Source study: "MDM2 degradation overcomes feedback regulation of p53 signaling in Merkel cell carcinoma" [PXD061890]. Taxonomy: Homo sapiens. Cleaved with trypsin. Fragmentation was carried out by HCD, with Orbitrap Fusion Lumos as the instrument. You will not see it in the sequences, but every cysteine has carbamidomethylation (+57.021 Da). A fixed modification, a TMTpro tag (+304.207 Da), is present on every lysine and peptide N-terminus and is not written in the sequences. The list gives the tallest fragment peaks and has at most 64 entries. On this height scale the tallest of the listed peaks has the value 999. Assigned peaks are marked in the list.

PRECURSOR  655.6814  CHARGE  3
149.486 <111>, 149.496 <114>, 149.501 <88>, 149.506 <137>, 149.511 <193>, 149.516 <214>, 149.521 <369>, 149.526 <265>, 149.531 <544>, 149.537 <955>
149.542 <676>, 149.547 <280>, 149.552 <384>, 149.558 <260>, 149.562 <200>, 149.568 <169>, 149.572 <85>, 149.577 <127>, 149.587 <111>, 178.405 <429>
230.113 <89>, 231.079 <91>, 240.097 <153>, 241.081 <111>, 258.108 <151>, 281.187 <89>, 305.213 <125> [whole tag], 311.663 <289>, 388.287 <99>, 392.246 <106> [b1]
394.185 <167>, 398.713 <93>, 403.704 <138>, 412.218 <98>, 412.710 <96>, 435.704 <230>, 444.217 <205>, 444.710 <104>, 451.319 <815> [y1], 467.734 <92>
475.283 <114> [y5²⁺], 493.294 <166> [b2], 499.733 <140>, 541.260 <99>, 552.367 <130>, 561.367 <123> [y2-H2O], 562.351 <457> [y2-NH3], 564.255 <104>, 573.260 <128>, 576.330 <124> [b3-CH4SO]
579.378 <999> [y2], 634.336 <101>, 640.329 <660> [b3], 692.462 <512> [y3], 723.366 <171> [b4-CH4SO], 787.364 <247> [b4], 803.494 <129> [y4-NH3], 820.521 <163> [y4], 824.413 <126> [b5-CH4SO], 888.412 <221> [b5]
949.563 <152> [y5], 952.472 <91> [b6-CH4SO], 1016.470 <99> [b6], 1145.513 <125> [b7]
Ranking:
- STM(ox)M(ox)TQEQIQK (prob. 0.99)
PTMs: oxidation on M3 and oxidation on M4 | Bonds covered: 10 of 10 | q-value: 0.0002 | Protein's organism: Homo sapiens | Observed mass: 1964.022 Da | Order not shown by the fragments: none